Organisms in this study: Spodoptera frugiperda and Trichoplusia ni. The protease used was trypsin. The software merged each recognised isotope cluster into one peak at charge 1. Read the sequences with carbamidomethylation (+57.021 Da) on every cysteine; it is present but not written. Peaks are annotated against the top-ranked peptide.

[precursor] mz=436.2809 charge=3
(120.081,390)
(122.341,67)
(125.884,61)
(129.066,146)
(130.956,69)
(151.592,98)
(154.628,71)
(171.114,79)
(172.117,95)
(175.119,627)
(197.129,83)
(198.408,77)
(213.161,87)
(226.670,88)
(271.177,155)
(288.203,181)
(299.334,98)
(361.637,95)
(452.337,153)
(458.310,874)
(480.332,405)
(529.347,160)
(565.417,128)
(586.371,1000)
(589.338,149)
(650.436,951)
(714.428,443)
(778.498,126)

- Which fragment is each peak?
  175.119 (y1 +R) | 288.203 (y2 +L) | 458.310 (y4 +GL) | 529.347 (y5 +A) | 586.371 (y6 +G) | 714.428 (y8 +GA) | 480.332 (b4) | 650.436 (b6 +LG) | 778.498 (b8 +AG) | 271.177 (y2-NH3) | 452.337 (a4) | 129.066 (int GA) | 171.114 (int LG)

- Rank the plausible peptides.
  LRPILGAGAGLLR
Probability correct: 99%

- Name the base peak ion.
  Identity of m/z 586.371: y6 - the last 6 residues (GAGLLR), charge 1+.

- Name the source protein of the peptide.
  SFRICE_007561 (SFRICE_007561, A0A2H1VJ27, Spodoptera frugiperda), residues 376 to 388; number of other genes with the same peptide: 2.